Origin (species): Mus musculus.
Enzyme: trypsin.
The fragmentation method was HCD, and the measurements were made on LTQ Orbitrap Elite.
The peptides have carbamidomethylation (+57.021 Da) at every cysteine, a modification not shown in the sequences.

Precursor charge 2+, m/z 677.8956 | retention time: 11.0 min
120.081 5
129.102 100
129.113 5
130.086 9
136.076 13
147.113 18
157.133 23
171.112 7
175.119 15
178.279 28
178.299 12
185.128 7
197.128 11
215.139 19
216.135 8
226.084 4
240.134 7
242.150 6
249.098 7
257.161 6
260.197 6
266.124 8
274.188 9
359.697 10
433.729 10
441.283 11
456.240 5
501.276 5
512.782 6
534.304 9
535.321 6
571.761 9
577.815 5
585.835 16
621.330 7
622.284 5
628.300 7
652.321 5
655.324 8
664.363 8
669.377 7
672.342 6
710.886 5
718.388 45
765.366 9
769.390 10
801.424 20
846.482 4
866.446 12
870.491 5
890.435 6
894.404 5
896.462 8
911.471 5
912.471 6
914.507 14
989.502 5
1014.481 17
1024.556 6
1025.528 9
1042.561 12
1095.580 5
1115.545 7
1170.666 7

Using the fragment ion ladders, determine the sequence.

The precursor's neutral mass is 1353.777 Da, given m/z 677.8956 and charge 2+.

In the y series, reading runs from the C-terminus and begins at water plus a proton (19.018):
y1 147.113: +128.095 = K
y2 260.197: +113.084 = L/I
y4 535.321: +275.124 = a gap that fits F + Q, or K + M(+15.99) (order open)
y5 664.363: +129.042 = E
y6 801.424: +137.061 = H
y7 914.507: +113.083 = L/I
y8 1042.561: +128.054 = Q
y9 1170.666: +128.105 = K
Gap between the last y ion and the whole peptide (MH+): 184.12 = a gap that fits A + L/I (order open)

From the N-terminus, the b series, with one proton (1.007) as its origin:
b2 185.128: +184.121 = a gap that fits A + L/I (order open)
b4 441.283: +256.155 = a gap that fits K + Q (order open)
b ion 1095.580: +654.297 = an unread stretch
(MH+ - H2O) less the final b ion: 241.19 = a gap that fits K + L/I (order open)

Reading, N- to C-terminus: <gap 184.121>KQLHE<gap 275.124>LK (unresolved stretches are given as masses). Any L could be I.

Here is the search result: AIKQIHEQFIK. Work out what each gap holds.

184.121: AI, 184.121 by calculation
275.124: QF, 275.127 by calculation
The peptide's calculated mass is 1353.777 Da.

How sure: 0.99
Labelled peaks: imm F at 120.081, y1-H2O at 129.102, y1-NH3 at 130.086, y1 at 147.113, a2 at 157.133, b2 at 185.128, y2 at 260.197, b4 at 441.283, y8-H2O^2+ at 512.782, y4 at 535.321, y9^2+ at 585.835, y5 at 664.363, p-NH3^2+ at 669.377, y6 at 801.424, y7 at 914.507, y8-H2O at 1024.556, y8-NH3 at 1025.528, y8 at 1042.561, b9 at 1095.580, y9 at 1170.666